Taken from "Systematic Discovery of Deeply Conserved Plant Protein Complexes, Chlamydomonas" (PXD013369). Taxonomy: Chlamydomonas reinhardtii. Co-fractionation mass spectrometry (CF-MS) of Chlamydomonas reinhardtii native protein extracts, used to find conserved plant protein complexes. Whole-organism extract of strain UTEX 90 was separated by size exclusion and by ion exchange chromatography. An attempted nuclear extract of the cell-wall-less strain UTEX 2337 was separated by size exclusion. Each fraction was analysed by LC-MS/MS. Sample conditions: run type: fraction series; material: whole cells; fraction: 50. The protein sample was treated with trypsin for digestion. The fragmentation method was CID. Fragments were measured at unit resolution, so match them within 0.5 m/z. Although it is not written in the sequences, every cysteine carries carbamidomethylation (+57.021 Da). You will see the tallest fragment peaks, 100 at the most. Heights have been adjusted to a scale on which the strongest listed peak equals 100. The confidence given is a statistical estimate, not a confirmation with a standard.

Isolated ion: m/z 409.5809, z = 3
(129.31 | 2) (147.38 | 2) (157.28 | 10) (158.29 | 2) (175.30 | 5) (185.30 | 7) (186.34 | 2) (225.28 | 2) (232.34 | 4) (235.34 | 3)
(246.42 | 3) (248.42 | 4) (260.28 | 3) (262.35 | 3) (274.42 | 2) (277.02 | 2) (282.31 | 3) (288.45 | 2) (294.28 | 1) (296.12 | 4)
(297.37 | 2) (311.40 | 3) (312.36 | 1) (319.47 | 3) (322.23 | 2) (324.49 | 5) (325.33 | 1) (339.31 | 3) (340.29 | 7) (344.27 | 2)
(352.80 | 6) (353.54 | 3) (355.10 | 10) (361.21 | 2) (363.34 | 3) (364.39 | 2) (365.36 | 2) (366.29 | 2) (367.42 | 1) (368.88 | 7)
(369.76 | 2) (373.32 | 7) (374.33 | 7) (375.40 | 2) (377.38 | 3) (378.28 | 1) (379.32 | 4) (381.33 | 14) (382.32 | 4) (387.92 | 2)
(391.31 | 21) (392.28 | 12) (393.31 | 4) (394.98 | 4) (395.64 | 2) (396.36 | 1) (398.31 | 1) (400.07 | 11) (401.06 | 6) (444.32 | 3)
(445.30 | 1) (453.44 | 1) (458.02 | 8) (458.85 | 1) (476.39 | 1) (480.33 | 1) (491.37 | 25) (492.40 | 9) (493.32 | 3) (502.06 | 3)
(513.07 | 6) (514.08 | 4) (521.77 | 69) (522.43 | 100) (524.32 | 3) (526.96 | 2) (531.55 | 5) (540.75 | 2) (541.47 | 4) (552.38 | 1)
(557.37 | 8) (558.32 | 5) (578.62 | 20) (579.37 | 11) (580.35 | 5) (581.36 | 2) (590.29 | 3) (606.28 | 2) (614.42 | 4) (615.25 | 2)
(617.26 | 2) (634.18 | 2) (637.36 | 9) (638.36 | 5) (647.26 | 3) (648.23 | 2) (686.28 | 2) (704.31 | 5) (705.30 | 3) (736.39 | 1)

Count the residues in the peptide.
Residues: 12.

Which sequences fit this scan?
AIKPLGGVNMVK
Confidence in the match: very high, 99%

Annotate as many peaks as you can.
[(157.28, "b3^2 or a2"), (185.30, "b2"), (377.38, "y3"), (491.37, "y4 or b10^2"), (521.77, "y10^2"), (578.62, "y11^2"), (590.29, "y5"), (637.36, "b7"), (638.36, "b7 M+1"), (704.31, "y7")]